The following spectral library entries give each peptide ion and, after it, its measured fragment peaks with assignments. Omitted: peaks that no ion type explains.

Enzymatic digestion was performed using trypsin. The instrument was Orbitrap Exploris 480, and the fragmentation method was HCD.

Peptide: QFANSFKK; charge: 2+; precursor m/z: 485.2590
peak_mz = 120.080 abundance = 36 annotation = imm F; peak_mz = 129.102 abundance = 100 annotation = y1-H2O; peak_mz = 130.086 abundance = 30 annotation = y1-NH3; peak_mz = 147.112 abundance = 43 annotation = y1
peak_mz = 248.137 abundance = 10 annotation = a2; peak_mz = 255.109 abundance = 3 annotation = ANS-H2O internal; peak_mz = 257.196 abundance = 4 annotation = y2-H2O; peak_mz = 259.105 abundance = 5 annotation = b2-NH3
peak_mz = 273.118 abundance = 3 annotation = ANS internal; peak_mz = 275.207 abundance = 9 annotation = y2; peak_mz = 312.177 abundance = 8 annotation = y5^2; peak_mz = 347.697 abundance = 3 annotation = y6^2
peak_mz = 422.275 abundance = 5 annotation = y3; peak_mz = 443.203 abundance = 5 annotation = b4-H2O; peak_mz = 476.255 abundance = 19 annotation = precursor-H2O^2; peak_mz = 476.749 abundance = 19 annotation = precursor-NH3^2
peak_mz = 509.305 abundance = 12 annotation = y4; peak_mz = 530.237 abundance = 5 annotation = b5-H2O; peak_mz = 531.225 abundance = 4 annotation = b5-NH3; peak_mz = 606.321 abundance = 6 annotation = y5-NH3
peak_mz = 623.350 abundance = 11 annotation = y5; peak_mz = 677.363 abundance = 6 annotation = y6-NH3; peak_mz = 694.390 abundance = 21 annotation = y6; peak_mz = 805.399 abundance = 6 annotation = b7-H2O
peak_mz = 841.451 abundance = 6 annotation = y7
Assignment confidence: secure, 99%

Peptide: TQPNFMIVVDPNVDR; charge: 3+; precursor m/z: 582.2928
peak_mz = 120.080 abundance = 10 annotation = imm F; peak_mz = 158.093 abundance = 2 annotation = y1-NH3; peak_mz = 171.149 abundance = 5 annotation = VV-CO internal; peak_mz = 175.118 abundance = 20 annotation = y1
peak_mz = 185.165 abundance = 3 annotation = IV-CO internal; peak_mz = 187.107 abundance = 2 annotation = VD-CO internal; peak_mz = 199.144 abundance = 2 annotation = VV internal; peak_mz = 202.119 abundance = 2 annotation = a2
peak_mz = 212.102 abundance = 18 annotation = b2-H2O; peak_mz = 213.160 abundance = 2 annotation = IV internal; peak_mz = 215.101 abundance = 2 annotation = VD internal; peak_mz = 230.113 abundance = 9 annotation = b2
peak_mz = 245.132 abundance = 2 annotation = MI internal; peak_mz = 290.147 abundance = 3 annotation = y2; peak_mz = 300.658 abundance = 10 annotation = y5^2; peak_mz = 311.171 abundance = 2 annotation = PNV internal
peak_mz = 314.171 abundance = 2 annotation = VVD internal; peak_mz = 359.171 abundance = 21 annotation = PNF internal; peak_mz = 426.199 abundance = 3 annotation = VDPN internal; peak_mz = 486.224 abundance = 2 annotation = y4-NH3
peak_mz = 490.210 abundance = 13 annotation = PNFM internal; peak_mz = 503.258 abundance = 7 annotation = y4; peak_mz = 570.267 abundance = 2 annotation = b5-H2O; peak_mz = 571.255 abundance = 2 annotation = b5-NH3
peak_mz = 588.273 abundance = 9 annotation = b5; peak_mz = 600.308 abundance = 100 annotation = y5; peak_mz = 603.298 abundance = 7 annotation = PNFMI internal; peak_mz = 698.311 abundance = 2 annotation = y6-NH3
peak_mz = 701.314 abundance = 3 annotation = b6-H2O; peak_mz = 715.336 abundance = 14 annotation = y6; peak_mz = 719.310 abundance = 12 annotation = b6; peak_mz = 797.384 abundance = 2 annotation = y7-NH3
peak_mz = 814.398 abundance = 18 annotation = y7; peak_mz = 832.405 abundance = 6 annotation = b7; peak_mz = 913.474 abundance = 14 annotation = y8; peak_mz = 1026.548 abundance = 2 annotation = y9
peak_mz = 1157.582 abundance = 2 annotation = y10
Assignment confidence: secure, 99%